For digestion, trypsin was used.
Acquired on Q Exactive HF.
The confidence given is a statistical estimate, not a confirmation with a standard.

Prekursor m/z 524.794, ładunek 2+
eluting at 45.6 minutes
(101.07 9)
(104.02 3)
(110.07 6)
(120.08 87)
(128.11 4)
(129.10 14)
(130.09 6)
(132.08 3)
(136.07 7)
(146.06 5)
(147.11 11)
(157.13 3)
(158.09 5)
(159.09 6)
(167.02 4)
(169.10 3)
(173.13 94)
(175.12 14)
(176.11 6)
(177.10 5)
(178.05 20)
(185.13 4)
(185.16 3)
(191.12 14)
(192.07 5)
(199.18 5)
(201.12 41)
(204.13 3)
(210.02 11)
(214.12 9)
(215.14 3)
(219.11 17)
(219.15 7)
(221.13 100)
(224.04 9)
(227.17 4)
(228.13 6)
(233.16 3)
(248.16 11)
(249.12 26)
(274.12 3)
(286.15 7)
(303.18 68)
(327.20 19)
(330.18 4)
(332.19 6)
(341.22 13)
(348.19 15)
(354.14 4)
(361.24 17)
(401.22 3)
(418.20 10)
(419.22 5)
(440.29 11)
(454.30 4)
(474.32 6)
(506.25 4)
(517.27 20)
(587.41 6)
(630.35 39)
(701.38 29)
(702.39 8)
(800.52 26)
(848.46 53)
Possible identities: {"SIFALVDQR": "99%"}
PTMs: none
Formula: C47H77N13O14
Theoretical neutral mass: 1047.5713 Da
Backbone bonds with an ion: 7 of 8
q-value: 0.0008
Fragment annotation: 101.07 [immonium Q] | 120.08 [immonium F] | 157.13 [int. AL-CO] | 158.09 [y1-NH3] | 173.13 [a2] | 175.12 [y1] | 185.13 [int. AL] | 191.12 [int. FA-CO] | 201.12 [b2] | 219.11 [int. FA] | 286.15 [y2-NH3] | 303.18 [y2] | 330.18 [b3-H2O] | 332.19 [int. IFA] | 348.19 [b3] | 418.20 [y3] | 517.27 [y4] | 630.35 [y5] | 848.46 [y7]
Another precursor seems to contribute: TFVNLIITK, 2+, precursor 524.82. Ions: 147.11 [y1] | 248.16 [y2] | 249.12 [b2] | 361.24 [y3] | 474.32 [y4] | 587.41 [y5] | 800.52 [y7]